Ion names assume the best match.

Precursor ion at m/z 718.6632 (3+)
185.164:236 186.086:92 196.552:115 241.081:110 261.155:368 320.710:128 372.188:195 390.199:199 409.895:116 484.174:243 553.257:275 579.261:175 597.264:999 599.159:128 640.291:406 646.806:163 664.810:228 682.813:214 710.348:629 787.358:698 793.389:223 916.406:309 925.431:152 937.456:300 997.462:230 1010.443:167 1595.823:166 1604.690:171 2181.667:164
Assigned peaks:
m/z 261.155: y2
m/z 390.199: y3
m/z 553.257: y4
m/z 640.291: y5
m/z 787.358: y6
m/z 916.406: y7
m/z 484.174: b5
m/z 597.264: b6
m/z 710.348: b7
m/z 925.431: b9
m/z 372.188: y3-H2O
m/z 579.261: b6-H2O
m/z 793.389: b8-H2O
m/z 186.086: int. NA
Assignment: SSHGDIITNANQEFSYENK 0.99
Monoisotopic mass: 2152.9661 Da
Intensity explained: 65%
Cleavages seen: 10 of 18
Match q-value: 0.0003
Measured neutral mass: 2152.968 Da
Residues whose order the peaks leave open: S1-D5, T8-N9, A10-Q12, N18-K19

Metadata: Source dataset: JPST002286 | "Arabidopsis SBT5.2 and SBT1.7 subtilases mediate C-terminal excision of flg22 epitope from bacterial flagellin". Sample conditions: organism: Arabidopsis thaliana; strain: Columbia; material: native 2D gel piece of submerged culture medium; genotype: wild type; medium: B5 liquid medium with 1% sucrose; extract: in-gel Lys-C/trypsin digest. Proteolytic enzyme: trypsin. Precursors were fragmented using HCD; instrument: Q Exactive.